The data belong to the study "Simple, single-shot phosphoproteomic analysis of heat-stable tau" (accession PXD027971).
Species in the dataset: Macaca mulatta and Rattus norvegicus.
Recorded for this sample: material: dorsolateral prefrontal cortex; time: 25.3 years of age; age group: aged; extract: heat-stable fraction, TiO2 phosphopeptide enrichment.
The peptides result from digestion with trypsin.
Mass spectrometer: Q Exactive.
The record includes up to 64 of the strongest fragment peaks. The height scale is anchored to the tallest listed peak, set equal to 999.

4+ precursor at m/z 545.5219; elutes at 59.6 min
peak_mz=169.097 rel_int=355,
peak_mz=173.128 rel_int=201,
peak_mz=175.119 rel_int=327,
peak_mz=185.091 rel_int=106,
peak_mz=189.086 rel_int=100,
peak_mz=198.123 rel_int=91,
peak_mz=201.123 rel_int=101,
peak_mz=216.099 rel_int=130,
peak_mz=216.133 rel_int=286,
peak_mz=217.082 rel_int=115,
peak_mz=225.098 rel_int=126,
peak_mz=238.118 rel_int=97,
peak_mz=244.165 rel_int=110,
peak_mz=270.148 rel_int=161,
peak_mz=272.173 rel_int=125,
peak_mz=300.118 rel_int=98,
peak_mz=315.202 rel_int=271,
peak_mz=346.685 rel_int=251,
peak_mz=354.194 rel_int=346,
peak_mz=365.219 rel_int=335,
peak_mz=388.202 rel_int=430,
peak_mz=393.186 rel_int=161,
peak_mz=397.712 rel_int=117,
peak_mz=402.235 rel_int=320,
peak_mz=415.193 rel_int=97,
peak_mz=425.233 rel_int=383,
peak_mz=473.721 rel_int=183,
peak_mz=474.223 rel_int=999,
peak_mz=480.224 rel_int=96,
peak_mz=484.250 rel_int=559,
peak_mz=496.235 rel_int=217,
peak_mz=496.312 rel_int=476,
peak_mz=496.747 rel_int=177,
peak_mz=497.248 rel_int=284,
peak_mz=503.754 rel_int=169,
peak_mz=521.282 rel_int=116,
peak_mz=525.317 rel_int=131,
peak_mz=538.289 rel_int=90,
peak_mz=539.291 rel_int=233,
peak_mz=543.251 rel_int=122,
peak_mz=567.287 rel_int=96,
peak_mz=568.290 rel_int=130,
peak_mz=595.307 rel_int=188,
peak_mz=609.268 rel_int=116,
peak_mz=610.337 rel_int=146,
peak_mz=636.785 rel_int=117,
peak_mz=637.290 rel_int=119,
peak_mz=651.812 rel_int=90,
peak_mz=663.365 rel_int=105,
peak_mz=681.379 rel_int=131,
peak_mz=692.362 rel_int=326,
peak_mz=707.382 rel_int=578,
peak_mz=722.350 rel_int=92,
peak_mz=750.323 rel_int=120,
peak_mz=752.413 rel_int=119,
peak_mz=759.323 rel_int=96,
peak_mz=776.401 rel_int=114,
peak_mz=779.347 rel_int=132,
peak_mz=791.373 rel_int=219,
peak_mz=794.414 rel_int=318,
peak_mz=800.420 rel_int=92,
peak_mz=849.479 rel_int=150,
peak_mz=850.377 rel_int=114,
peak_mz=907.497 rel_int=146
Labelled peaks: 315.202 is y3; 402.235 is y4; 539.291 is y5; 270.148 is y5²⁺; 610.337 is y6; 707.382 is y7; 354.194 is y7²⁺; 794.414 is y8; 397.712 is y8²⁺; 907.497 is y9; 538.289 is y11²⁺; 216.133 is b2; 800.420 is b7; 636.785 is b11²⁺; 201.123 is y2-NH3; 521.282 is y5-H2O; 776.401 is y8-H2O; 198.123 is b2-H2O; 503.754 is b9-H3PO4²⁺; 393.186 is internal SPAH; 637.290 is b11²⁺ 13C
Candidates:
  SKSQQQLHS[+79.9663]PALSPAHSPAK	high
  SKS[+79.9663]QQQLHSPALSPAHSPAK	very low
Localization is not certain.
PTMs: phosphorylation on S9; Chemical formula: C90H148N29O32P; Monoisotopic mass: 2178.0583 Da; Precursor mass error: +0.1 ppm; Explained intensity: 32%; Observed mass: 2178.058 Da